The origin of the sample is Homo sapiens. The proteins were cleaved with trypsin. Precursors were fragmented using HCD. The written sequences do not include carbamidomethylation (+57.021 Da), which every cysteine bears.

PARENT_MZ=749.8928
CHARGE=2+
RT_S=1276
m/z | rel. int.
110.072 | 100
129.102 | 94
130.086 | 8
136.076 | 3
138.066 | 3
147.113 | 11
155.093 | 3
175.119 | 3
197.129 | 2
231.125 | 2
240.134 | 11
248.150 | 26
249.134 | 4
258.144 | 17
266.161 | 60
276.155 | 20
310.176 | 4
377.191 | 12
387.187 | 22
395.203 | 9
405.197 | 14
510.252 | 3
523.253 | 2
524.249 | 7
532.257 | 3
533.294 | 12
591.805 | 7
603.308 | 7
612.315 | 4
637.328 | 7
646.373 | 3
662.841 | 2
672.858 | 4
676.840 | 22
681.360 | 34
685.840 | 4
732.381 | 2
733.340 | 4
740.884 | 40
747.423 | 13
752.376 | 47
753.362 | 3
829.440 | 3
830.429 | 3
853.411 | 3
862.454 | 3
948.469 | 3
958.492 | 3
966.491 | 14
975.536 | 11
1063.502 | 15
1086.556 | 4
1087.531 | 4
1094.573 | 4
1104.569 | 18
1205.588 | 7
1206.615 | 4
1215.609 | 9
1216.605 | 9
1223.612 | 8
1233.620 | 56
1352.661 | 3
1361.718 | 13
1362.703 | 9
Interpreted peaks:
147.113	y1
276.155	y2
405.197	y3
533.294	y4
646.373	y5
747.423	y6
862.454	y7
975.536	y8
1104.569	y9
1233.620	y10
1361.718	y11
681.360	y11 2+
266.161	b2
395.203	b3
524.249	b4
637.328	b5
853.411	b7
966.491	b8
1094.573	b9
1223.612	b10
612.315	b10 2+
1352.661	b11
676.840	b11 2+
129.102	y1-H2O
130.086	y1-NH3
258.144	y2-H2O
387.187	y3-H2O
958.492	y8-NH3
1086.556	y9-H2O
1087.531	y9-NH3
1215.609	y10-H2O
1216.605	y10-NH3
672.858	y11-NH3 2+
248.150	b2-H2O
249.134	b2-NH3
377.191	b3-H2O
948.469	b8-H2O
1206.615	b10-NH3
603.308	b10-H2O 2+
740.884	p-H2O 2+
110.072	immonium H
What it could be:
* HKEELDTLKEEK [firm, 99%]
Formula: C64H107N17O24
Monoisotopic mass: 1497.7675 Da
Share of listed intensity explained: 83%
Protein match: Angiopoietin-1 (ANGPT1, Q15389)
Position in protein: 205-216
Taxon: Homo sapiens